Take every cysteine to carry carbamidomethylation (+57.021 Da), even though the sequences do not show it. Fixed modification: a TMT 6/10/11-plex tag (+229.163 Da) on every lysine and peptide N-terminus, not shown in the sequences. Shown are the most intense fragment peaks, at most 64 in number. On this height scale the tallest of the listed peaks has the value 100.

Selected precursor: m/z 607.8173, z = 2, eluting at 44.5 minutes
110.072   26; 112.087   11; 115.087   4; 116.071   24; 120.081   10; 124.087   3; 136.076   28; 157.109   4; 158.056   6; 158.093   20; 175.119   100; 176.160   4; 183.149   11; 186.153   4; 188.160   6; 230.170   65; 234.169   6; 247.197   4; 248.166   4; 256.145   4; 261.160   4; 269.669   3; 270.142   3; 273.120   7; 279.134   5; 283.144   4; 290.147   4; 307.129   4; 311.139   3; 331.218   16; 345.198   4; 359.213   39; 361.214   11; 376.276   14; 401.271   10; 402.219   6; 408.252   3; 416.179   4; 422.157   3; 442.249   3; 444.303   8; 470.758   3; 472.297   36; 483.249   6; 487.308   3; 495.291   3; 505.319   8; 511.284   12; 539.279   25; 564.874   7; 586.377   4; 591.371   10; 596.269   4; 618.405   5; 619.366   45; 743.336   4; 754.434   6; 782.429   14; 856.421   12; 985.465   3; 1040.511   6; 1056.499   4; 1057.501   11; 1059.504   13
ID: ELFYE(me)DR
Match confidence: good
Elemental formula: C53[13C]4H84N11[15N]O17
Theoretical neutral mass: 1213.6182 Da
From protein: Four and a half LIM domains protein 3 (Fhl3, Q9R059)
Residues: 53-59
Organism: Mus musculus
Neutral mass: 1213.620 Da
Order not shown by the fragments: none
What each peak is:
ion	m/z
y1	175.119
y2	290.147
y4	596.269
y5	743.336
y6	856.421
b1	359.213
b2	472.297
b3	619.366
b4	782.429
b6	1040.511
y1-H2O	157.109
y1-NH3	158.093
y2-NH3	273.120
y3-NH3	416.179
a1	331.218
a2	444.303
a3	591.371
a4	754.434
int LF	261.160
int YE(me)-CO	279.134
int FY-CO	283.144
int YE(me)	307.129
int FY	311.139
int YE(me)D	422.157
imm. R-NH3	112.087
imm. F	120.081
imm. Y	136.076
intact tag	230.170

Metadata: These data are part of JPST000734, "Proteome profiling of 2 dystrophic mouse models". Derived from Mus musculus. Sample details: strain: C57BL/6 background; material: tibialis anterior muscle; health: mixed: healthy and Duchenne muscular dystrophy models; time: 16 weeks of age; multiplexed genotypes: wild type, mdx, mdx52 (3 mice each); fraction: IEF fraction 35. Proteins were cut into peptides with trypsin. Instrument: Q Exactive (fragmentation by HCD).